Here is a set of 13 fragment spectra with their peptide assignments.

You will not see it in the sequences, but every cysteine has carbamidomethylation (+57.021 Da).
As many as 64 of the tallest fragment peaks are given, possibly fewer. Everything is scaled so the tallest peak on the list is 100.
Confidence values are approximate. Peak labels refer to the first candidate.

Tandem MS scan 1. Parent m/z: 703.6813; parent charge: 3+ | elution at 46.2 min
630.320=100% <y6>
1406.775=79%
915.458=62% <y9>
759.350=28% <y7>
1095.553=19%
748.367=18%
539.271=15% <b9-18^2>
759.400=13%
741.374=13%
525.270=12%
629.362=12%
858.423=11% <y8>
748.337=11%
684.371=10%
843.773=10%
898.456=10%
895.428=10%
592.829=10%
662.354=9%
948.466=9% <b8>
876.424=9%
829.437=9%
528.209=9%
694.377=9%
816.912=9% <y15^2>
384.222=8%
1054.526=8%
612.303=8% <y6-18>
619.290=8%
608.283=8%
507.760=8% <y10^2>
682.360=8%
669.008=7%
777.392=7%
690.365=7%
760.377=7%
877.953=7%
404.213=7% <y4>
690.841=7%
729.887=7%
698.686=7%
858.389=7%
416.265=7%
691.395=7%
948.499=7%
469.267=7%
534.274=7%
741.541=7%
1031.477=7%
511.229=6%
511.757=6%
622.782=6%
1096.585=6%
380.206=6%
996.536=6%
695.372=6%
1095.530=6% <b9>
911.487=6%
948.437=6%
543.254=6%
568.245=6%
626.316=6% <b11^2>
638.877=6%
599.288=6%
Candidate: SLFEKDVEFVGVEPEGAEK
Conf.: 90%

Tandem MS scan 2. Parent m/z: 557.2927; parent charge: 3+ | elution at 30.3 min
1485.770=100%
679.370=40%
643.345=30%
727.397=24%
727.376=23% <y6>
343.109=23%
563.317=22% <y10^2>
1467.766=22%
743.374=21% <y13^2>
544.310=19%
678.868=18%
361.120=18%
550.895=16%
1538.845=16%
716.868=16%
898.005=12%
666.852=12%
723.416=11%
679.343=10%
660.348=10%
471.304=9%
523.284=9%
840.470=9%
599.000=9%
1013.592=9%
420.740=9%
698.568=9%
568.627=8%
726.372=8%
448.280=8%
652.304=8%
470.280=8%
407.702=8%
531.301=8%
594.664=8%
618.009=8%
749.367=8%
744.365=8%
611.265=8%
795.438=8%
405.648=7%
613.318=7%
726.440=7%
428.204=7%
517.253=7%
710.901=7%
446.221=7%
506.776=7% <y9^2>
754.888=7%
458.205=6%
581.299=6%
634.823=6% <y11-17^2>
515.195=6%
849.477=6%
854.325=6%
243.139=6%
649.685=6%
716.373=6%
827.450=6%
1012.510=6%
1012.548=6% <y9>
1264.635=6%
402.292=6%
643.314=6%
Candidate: AIEACITAIEEHKGK
Conf.: 90%

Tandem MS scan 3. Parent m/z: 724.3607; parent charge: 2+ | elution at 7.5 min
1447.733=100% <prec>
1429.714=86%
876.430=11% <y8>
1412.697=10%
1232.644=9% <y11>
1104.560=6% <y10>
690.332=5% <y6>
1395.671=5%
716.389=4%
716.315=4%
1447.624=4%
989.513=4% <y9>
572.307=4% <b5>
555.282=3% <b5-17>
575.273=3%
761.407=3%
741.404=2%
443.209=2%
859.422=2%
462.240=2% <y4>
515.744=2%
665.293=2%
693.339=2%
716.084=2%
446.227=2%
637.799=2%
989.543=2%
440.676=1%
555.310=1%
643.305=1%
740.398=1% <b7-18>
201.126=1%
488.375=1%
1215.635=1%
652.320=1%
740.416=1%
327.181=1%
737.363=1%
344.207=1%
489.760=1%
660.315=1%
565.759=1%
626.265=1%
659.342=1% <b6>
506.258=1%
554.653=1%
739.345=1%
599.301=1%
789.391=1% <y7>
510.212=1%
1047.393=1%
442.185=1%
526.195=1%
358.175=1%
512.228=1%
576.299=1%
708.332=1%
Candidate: QSKDLSVNNNNSK
Conf.: 90%

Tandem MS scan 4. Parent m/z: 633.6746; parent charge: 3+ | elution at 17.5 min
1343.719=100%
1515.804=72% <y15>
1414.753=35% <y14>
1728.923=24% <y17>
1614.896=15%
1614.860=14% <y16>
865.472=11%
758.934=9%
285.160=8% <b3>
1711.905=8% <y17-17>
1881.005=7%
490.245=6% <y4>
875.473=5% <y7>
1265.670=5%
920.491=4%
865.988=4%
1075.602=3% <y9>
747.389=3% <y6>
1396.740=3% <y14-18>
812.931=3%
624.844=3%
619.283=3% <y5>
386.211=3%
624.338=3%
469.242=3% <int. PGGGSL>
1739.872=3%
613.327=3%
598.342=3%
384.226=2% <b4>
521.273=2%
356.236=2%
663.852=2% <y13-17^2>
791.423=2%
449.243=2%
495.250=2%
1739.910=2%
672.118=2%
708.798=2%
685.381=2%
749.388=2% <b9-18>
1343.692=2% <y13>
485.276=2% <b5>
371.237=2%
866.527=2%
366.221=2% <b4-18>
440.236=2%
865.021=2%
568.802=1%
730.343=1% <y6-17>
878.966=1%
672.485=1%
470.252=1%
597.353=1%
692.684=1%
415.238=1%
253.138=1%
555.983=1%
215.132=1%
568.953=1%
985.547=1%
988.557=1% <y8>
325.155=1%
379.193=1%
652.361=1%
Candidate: AVNVTAPGGGSLKKENNSR
Conf.: 99%

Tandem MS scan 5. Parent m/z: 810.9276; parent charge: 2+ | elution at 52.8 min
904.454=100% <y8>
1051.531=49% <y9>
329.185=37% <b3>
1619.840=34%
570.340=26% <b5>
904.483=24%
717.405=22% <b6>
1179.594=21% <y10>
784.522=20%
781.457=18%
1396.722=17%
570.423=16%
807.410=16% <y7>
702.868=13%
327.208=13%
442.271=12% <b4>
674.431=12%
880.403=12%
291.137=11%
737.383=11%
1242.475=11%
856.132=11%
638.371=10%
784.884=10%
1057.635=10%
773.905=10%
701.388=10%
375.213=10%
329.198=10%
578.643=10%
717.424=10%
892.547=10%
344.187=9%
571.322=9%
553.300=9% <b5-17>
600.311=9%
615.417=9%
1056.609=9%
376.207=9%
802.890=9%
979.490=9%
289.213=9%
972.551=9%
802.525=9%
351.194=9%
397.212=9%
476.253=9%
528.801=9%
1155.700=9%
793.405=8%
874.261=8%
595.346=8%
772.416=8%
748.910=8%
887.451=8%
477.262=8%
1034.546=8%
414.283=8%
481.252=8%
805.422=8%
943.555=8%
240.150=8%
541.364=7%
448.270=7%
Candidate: SLQLQFPAEDLGFR
Conf.: 90%

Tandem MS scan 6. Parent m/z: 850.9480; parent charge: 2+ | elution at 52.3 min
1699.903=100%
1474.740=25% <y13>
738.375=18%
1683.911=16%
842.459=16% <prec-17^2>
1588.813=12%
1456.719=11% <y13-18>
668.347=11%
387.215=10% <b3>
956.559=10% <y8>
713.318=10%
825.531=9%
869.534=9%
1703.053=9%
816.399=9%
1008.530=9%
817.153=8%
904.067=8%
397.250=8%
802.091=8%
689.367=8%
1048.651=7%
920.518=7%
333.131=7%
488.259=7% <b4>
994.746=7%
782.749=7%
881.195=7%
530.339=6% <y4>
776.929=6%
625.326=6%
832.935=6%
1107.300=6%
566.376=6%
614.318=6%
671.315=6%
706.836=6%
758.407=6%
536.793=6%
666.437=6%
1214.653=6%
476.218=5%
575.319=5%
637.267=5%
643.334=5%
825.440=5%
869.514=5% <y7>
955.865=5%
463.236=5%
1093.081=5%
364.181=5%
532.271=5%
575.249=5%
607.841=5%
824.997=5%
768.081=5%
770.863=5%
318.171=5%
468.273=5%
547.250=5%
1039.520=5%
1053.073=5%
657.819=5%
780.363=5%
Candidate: LLCTAEGSPLELLER
Conf.: 90%

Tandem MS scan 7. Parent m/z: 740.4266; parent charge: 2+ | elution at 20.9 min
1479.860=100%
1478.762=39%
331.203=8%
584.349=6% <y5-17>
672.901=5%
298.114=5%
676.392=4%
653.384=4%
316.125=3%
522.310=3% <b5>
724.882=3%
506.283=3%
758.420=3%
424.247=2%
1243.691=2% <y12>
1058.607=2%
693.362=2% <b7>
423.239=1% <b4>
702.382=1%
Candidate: HVSVVGNSVQGLRK
Conf.: 90%

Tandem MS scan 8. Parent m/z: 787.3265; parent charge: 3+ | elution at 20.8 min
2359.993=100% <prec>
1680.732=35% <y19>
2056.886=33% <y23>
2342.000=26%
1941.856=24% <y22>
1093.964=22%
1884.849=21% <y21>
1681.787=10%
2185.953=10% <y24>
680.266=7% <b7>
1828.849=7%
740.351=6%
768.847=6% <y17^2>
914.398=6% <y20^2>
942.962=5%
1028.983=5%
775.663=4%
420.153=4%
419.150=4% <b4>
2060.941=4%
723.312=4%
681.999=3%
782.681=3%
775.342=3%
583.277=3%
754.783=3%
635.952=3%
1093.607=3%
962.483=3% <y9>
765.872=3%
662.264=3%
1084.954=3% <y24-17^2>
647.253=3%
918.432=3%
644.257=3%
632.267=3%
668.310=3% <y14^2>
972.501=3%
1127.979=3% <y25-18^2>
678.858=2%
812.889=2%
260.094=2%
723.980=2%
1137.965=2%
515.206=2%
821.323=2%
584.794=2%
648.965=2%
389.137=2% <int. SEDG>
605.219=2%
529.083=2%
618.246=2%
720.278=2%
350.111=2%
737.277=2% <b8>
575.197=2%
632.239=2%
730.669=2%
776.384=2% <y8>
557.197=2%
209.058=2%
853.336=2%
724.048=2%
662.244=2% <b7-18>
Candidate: SSEDGGFGSGSGGGGSDWGNESGGKK
Conf.: 90%

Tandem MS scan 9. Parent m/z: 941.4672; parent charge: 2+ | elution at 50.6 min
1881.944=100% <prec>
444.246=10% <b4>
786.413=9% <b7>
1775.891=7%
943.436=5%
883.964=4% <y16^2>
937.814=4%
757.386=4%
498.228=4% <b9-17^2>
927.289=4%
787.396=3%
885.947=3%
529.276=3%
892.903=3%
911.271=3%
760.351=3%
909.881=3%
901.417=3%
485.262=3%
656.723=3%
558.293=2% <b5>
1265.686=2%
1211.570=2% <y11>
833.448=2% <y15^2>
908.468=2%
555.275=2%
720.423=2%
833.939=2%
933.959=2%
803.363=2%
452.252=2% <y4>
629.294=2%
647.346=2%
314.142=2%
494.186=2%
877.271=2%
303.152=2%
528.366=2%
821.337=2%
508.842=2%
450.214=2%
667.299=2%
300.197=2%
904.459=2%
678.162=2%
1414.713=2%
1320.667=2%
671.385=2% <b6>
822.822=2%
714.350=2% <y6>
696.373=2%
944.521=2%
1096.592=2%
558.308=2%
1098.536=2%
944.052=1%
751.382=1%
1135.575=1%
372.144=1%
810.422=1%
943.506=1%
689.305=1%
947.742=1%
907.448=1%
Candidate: DTKVNLDPEGVFDFSAK
Conf.: 90%

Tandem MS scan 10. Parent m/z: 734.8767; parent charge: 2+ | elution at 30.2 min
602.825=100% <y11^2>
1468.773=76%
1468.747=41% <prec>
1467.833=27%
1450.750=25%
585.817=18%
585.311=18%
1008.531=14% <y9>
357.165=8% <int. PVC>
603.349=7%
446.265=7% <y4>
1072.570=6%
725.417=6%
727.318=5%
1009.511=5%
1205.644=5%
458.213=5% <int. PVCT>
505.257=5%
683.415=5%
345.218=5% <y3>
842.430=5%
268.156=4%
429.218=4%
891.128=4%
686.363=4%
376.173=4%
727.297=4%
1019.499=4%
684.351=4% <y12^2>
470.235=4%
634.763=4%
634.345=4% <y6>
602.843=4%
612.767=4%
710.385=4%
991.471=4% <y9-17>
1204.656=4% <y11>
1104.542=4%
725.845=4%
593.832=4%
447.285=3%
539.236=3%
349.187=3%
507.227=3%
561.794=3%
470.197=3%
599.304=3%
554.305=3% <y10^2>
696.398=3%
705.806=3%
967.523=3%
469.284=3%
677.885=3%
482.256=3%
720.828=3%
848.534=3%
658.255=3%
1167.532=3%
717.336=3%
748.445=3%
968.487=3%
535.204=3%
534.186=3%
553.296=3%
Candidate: TYPVCTITSTPTK
Conf.: 90%

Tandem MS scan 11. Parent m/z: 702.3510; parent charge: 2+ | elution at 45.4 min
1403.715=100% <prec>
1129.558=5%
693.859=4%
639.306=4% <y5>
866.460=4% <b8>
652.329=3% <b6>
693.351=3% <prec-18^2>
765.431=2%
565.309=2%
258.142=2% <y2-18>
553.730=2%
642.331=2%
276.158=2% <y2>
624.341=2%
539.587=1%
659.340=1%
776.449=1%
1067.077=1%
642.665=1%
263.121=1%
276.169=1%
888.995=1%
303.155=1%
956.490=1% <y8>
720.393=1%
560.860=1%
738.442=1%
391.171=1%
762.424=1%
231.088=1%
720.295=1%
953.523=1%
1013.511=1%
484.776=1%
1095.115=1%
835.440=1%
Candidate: SRGFGFITFDEK
Conf.: 90%

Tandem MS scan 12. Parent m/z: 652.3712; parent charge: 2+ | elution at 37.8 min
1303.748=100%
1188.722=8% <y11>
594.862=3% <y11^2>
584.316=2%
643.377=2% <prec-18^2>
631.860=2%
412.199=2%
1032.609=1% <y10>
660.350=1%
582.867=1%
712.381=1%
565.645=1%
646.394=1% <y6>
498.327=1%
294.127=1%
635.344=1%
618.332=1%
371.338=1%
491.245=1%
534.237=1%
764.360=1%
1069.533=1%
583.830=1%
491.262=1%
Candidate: DRATTILSLASR
Conf.: 90%

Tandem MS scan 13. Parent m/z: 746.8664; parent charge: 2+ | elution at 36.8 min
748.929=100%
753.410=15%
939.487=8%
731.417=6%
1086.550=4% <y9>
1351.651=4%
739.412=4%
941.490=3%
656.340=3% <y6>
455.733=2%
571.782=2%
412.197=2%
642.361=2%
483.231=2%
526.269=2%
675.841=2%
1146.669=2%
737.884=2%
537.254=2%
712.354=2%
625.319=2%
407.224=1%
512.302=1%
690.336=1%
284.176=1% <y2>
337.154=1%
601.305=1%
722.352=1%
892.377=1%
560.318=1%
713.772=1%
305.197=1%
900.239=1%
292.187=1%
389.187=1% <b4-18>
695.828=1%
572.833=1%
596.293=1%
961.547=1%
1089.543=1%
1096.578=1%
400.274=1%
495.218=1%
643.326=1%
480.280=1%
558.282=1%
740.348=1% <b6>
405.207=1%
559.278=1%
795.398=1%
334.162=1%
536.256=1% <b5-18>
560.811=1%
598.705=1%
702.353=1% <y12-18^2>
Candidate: AATYFWPGSEVHK
Conf.: 90%

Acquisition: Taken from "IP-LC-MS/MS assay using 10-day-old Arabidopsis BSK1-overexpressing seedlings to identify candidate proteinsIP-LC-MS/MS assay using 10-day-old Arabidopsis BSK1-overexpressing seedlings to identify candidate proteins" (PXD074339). The sample was taken from Arabidopsis thaliana. The study seeks proteins that interact with the kinase BSK1 in Arabidopsis. Sample conditions: material: seedlings; time: 10 days; extract: anti-GFP immunoprecipitation. Proteins were subjected to digestion with trypsin. Mass spectrometer timsTOF Pro, fragmentation CID.